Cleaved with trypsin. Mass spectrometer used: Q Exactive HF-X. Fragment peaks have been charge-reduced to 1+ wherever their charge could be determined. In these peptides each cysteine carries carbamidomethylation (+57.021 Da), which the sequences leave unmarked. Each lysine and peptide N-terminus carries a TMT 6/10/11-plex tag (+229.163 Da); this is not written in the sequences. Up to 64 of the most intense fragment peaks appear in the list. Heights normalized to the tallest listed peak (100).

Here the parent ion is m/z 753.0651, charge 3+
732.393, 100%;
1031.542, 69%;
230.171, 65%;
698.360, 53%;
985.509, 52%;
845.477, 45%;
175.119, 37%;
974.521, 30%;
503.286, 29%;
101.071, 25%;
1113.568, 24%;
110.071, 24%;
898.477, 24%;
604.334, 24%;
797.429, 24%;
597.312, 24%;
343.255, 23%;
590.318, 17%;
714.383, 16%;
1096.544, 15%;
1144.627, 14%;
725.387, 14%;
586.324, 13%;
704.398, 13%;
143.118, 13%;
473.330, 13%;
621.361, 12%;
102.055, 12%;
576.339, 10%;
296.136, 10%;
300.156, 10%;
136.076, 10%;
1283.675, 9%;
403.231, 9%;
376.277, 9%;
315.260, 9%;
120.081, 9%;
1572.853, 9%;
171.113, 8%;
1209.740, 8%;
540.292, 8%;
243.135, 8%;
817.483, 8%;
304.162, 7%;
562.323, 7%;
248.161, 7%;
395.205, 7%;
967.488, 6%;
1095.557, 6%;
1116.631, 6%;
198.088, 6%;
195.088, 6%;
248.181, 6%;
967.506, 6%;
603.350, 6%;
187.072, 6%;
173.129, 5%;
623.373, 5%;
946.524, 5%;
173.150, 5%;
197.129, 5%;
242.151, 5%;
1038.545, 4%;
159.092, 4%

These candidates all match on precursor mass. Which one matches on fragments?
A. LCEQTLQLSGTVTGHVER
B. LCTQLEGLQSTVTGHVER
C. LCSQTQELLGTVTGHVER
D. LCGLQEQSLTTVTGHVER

Option B, LCTQLEGLQSTVTGHVER. The b and y ions that match come to 12 for A, 19 for B, 11 for C and 10 for D.

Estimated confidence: near certain
Peak labels:
101.071 → imm. Q
102.055 → imm. E
110.071 → imm. H
143.118 → internal GL-CO
171.113 → internal GL
175.119 → y1+
187.072 → internal EG
195.088 → internal GH
230.171 → whole tag
242.151 → internal QL
243.135 → internal LE
296.136 → internal TGH
300.156 → internal LEG
304.162 → y2+
315.260 → a1+
343.255 → b1+
395.205 → internal VTGH
403.231 → y3+
503.286 → b2+
540.292 → y4+
576.339 → a3+
586.324 → b3-H2O+
597.312 → y5+
604.334 → b3+
698.360 → y6+
704.398 → a4+
714.383 → b4-H2O+
732.393 → b4+
797.429 → y7+
817.483 → a5+
845.477 → b5+
898.477 → y8+
946.524 → a6+
974.521 → b6+
985.509 → y9+
1031.542 → b7+
1095.557 → y10-H2O+
1096.544 → y10-NH3+
1113.568 → y10+
1116.631 → a8+
1144.627 → b8+
1283.675 → y12+